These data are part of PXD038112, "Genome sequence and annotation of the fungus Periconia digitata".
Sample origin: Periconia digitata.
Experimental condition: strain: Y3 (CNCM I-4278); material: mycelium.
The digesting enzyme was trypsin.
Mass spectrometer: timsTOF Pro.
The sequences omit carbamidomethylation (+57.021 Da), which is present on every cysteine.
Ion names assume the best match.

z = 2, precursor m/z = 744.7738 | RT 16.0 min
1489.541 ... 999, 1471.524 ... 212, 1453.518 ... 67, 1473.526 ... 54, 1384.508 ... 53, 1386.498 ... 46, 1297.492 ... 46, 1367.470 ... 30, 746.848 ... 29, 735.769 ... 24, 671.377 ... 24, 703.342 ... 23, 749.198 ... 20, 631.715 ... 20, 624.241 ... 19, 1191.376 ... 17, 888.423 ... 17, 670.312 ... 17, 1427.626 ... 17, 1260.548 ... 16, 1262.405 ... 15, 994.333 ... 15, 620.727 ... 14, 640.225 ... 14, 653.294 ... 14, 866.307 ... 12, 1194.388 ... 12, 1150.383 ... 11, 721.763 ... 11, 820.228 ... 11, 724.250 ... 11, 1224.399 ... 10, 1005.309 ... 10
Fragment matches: 670.312 [b7], 994.333 [b10], 653.294 [b7-NH3], 1150.383 [b12-H2O], 735.769 [precursor-H2O(2+)]
Possible peptides:
1. NLADANAAAESSAGSS with an iron(III) ion in place of three protons (+52.911 Da) (unlocalised)	low
Neutral mass: 1487.533 Da